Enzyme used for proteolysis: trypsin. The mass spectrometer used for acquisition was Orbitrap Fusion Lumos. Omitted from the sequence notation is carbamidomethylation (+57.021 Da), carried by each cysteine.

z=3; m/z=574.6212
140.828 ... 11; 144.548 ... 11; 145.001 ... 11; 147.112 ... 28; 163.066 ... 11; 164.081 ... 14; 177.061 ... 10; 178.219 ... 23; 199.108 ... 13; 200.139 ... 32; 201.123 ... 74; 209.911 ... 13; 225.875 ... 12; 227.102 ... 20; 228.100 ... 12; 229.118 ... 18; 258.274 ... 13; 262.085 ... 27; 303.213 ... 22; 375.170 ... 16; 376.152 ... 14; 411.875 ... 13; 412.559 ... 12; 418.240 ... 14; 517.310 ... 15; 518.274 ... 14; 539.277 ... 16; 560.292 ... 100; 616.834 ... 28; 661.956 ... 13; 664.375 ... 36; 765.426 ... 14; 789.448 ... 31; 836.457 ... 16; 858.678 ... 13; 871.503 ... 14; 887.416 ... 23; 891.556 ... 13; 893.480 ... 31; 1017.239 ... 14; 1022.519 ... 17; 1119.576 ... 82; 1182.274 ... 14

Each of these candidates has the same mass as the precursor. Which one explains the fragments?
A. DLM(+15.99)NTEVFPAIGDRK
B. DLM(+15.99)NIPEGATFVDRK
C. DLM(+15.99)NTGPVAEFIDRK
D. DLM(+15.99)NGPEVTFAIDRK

Answer: B

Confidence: secure, 99%
What each peak is:
147.112  y1
303.213  y2
418.240  y3
517.310  y4
664.375  y5
765.426  y6
836.457  y7
893.480  y8
1022.519  y9
1119.576  y10
560.292  y10++
616.834  y11++
229.118  b2
376.152  b3
539.277  b5-CH4SO
201.123  a2
199.108  PE-CO internal
227.102  PE internal
262.085  M(+15.99)N internal
375.170  LM(+15.99)N internal
518.274  FVDR internal